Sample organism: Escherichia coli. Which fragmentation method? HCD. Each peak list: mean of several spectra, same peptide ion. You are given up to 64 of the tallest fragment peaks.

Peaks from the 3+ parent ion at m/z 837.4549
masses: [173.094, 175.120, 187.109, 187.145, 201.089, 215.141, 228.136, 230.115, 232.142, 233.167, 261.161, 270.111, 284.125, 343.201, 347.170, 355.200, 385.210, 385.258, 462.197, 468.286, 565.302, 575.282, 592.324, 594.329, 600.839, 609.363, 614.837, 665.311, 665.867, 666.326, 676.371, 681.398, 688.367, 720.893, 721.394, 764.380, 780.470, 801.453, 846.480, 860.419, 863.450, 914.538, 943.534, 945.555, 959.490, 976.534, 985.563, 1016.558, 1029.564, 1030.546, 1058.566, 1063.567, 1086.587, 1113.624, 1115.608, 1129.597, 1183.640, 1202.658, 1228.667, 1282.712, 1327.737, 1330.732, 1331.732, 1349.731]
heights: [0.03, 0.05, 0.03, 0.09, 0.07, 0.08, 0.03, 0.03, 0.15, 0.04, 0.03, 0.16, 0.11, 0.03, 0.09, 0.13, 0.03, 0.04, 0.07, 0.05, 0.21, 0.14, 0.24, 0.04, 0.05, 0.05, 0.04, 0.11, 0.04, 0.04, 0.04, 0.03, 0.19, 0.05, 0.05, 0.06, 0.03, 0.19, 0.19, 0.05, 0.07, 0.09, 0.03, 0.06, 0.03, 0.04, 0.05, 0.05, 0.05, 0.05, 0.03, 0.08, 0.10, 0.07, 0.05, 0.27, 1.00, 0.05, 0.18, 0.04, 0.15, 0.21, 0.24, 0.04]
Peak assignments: y1 +R at 175.120 | y2 +G at 232.142 | y3 +D at 347.170 | y4 +D at 462.197 | y5 +L at 575.282 | y6 +L at 688.367 | y7 +L at 801.453 | y8 +I at 914.538 | y9 +D at 1029.564 | y10 +G at 1086.587 | y11 +P at 1183.640 | y11(2+) at 592.324 | y12 +V at 1282.712 | b4 at 385.210 | b6 +YK at 676.371 | b8 +GL at 846.480 | b9 +P at 943.534 | b11 +AD at 1129.597 | b11(2+) at 565.302 | b12 +V at 1228.667 | b12(2+) at 614.837 | b13 +V at 1327.737 | int PGD at 270.111 | int PAD at 284.125 | int PGDILL at 609.363
Matches:
1. VGIDYKGLPADVVPGDILLLDDGR - high, 99%
Modifications: none; Intensity explained: 63%; Bond coverage: 17 of 23; From protein: Pyruvate kinase II (pykA, P21599); Protein's organism: Escherichia coli